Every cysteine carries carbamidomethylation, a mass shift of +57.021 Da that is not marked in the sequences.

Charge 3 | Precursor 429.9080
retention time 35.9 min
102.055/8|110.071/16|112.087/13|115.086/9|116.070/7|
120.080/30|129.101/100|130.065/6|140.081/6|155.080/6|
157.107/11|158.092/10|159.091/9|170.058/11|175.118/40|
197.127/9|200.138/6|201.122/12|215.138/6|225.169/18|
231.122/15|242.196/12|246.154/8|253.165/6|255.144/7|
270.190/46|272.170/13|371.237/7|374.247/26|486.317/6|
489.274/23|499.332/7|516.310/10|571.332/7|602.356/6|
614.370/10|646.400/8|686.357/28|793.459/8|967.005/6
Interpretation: RLPFGDIDKAR
P(correct): 0.99
Modifications: none
Elemental formula: C57H94N18O16
Theoretical neutral mass: 1286.7095 Da
Precursor error: -5.7 ppm
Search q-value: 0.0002
From protein: Ribosome maturation factor RimP (rimP, Q9KYR2)
Location: 140-150
Organism: Streptomyces coelicolor
Precursor neutral mass: 1286.702 Da
Order taken from the database: R1-L2, P3-G5
Assigned peaks:
* 270.190 = b2
* 175.118 = y1
* 120.080 = immonium F
* 686.357 = b6
* 374.247 = y3
* 489.274 = y4
* 112.087 = immonium R-NH3
* 242.196 = a2
* 157.107 = y1-H2O
* 158.092 = y1-NH3
* 246.154 = y2
* 571.332 = b5
* 602.356 = y5
* 253.165 = b2-NH3
* 200.138 = int. KA

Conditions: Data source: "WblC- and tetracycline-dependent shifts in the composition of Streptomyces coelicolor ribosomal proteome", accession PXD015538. The sample is from Streptomyces coelicolor A3(2). Conditions of this sample: strain: A3(2); material: 70S ribosome fraction; genotype: wild type; treatment: untreated. Digestion of the proteins employed trypsin. Fragmentation was carried out by HCD, with Q Exactive as the instrument.